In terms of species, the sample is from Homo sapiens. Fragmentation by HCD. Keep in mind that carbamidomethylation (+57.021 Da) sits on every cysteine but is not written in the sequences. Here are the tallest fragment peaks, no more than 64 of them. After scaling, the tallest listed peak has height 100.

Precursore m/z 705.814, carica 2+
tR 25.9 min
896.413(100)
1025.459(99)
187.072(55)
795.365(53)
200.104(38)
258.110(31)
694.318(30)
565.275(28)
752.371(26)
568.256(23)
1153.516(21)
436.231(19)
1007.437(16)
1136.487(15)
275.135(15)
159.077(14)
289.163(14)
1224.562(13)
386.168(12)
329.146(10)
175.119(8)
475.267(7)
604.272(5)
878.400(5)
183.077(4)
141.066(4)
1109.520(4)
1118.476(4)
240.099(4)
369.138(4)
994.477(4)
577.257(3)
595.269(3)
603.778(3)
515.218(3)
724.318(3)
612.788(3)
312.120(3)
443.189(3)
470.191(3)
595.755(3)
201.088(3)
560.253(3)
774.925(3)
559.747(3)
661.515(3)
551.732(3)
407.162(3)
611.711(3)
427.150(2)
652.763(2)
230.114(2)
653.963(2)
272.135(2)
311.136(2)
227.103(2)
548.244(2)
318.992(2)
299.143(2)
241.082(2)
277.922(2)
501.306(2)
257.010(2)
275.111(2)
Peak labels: 159.077 a2, 175.119 y1, 183.077 EA-H2O internal, 187.072 b2, 200.104 AQ internal, 201.088 EA internal, 230.114 a3, 240.099 b3-H2O, 258.110 b3, 272.135 y2-NH3, 289.163 y2, 311.136 EAQ-H2O internal, 329.146 EAQ internal, 369.138 b4-NH3, 386.168 b4, 436.231 y3, 548.244 y4-NH3, 565.275 y4, 568.256 y9-H2O^2+, 577.257 y9^2+, 603.778 y10-H2O^2+, 604.272 y10-NH3^2+, 694.318 y5, 795.365 y6, 878.400 y7-H2O, 896.413 y7, 1007.437 y8-H2O, 1025.459 y8, 1136.487 y9-NH3, 1153.516 y9, 1224.562 y10
Candidate peptides:
#1 GEAQETTEEFNR 0.99
Mods: none | Chemical formula: C57H87N17O25 | Intensity explained: 83% | Species: Homo sapiens | Measured neutral mass: 1409.613 Da | Order taken from the database: G1-E2